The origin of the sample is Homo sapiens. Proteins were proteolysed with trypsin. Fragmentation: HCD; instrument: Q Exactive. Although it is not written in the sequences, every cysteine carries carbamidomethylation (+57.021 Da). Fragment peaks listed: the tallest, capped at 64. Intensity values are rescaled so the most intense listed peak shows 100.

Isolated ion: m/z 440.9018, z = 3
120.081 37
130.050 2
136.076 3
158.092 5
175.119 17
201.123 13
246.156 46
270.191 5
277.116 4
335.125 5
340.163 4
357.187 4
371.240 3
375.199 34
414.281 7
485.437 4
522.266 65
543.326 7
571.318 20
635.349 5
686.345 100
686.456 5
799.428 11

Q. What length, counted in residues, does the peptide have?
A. Length: 11 residues.

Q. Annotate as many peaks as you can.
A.
120.081 → F immonium
158.092 → y1-NH3
175.119 → y1
246.156 → y2
270.191 → b2
277.116 → internal-FE
357.187 → y3-H2O
371.240 → b3
375.199 → y3
522.266 → y4
543.326 → a5
571.318 → b5
635.349 → y5
686.345 → b6
799.428 → b7

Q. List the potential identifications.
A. RLTAEDLFEAR
Probability correct: 99%
Not ruled out: none found

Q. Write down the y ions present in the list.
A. y1, y2, y3, y4 and y5.

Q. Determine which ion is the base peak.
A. m/z 686.345 is assigned as b6, that is, the first 6 residues (RLTAED), charge 1+.